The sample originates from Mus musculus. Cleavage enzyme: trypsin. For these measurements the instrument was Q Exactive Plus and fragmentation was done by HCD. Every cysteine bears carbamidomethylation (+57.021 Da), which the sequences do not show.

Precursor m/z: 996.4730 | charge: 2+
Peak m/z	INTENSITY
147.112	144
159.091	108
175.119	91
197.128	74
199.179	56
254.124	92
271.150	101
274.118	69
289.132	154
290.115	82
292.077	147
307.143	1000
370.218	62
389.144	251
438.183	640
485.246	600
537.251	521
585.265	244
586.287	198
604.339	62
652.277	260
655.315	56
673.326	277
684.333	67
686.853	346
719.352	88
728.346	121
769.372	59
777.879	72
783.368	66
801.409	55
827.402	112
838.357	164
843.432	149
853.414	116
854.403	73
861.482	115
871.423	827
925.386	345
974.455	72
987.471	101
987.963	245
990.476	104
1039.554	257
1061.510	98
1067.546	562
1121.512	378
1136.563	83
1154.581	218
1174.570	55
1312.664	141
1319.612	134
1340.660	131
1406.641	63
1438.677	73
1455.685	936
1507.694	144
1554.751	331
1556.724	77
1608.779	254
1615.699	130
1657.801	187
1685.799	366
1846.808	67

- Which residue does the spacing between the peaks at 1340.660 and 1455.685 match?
  The match is aspartate (D): gap 115.025, residue mass 115.027.

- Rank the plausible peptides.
  NRVDTSPTPVSWDVMCK
Reliability: firm, 99%

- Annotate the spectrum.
  y1	147.112
W immonium	159.091
int(PV)	197.128
b2-NH3	254.124
b2	271.150
int(SW)	274.118
y2-H2O	289.132
y2-NH3	290.115
int(MC)	292.077
y2	307.143
b3	370.218
int(SWD)	389.144
y3	438.183
b4	485.246
y4	537.251
int(PVSWD)	585.265
b5	586.287
y5	652.277
b6-H2O	655.315
b6	673.326
int(PVSWDV)	684.333
b13^2+	728.346
b14-NH3^2+	769.372
b14^2+	777.879
y6	838.357
a8	843.432
b8-H2O	853.414
b8-NH3	854.403
b8	871.423
y7	925.386
prec-H2O^2+	987.471
prec-NH3^2+	987.963
a10	1039.554
b10	1067.546
y9	1121.512
b11-H2O	1136.563
b11	1154.581
a12	1312.664
y11	1319.612
b12	1340.660
y12	1406.641
b13	1455.685
y13	1507.694
b14	1554.751
a15	1657.801
b15	1685.799

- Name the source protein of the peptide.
  NADH dehydrogenase [ubiquinone] 1 beta subcomplex subunit 8, mitochondrial (Ndufb8, Q9D6J5), residues 115 to 131 (shared; other genes: 1).